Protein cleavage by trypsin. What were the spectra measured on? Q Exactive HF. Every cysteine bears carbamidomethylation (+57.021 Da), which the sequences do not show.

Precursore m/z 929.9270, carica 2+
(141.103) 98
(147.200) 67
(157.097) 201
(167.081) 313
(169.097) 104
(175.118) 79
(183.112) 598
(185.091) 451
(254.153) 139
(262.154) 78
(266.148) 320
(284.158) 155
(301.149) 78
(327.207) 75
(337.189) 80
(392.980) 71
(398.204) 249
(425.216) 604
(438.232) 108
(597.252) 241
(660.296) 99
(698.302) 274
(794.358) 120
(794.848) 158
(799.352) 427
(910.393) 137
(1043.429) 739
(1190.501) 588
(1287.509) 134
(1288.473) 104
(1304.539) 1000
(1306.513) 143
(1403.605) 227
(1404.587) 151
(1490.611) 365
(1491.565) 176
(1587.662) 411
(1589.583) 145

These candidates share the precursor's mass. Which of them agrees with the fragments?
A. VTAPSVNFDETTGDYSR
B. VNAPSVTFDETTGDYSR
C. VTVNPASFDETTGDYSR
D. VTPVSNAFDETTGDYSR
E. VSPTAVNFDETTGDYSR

Answer: A (VTAPSVNFDETTGDYSR). The matched b and y ions number 13 for A, 8 for B, 8 for C, 8 for D and 11 for E.

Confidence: very high, 99%
What each peak is:
141.103 internal-AP-CO
157.097 internal-PS-CO
167.081 internal-PS-H2O
169.097 internal-AP
175.118 y1
183.112 b2-H2O
185.091 internal-PS
254.153 b3-H2O
262.154 y2
266.148 internal-PSV-H2O
284.158 internal-PSV
301.149 internal-SVN
398.204 internal-PSVN
425.216 y3
438.232 b5-H2O
597.252 y5
660.296 internal-PSVNFD
698.302 y6
794.358 y14²⁺
799.352 y7
910.393 y8-H2O
1043.429 y9
1190.501 y10
1287.509 y11-NH3
1304.539 y11
1403.605 y12
1490.611 y13
1587.662 y14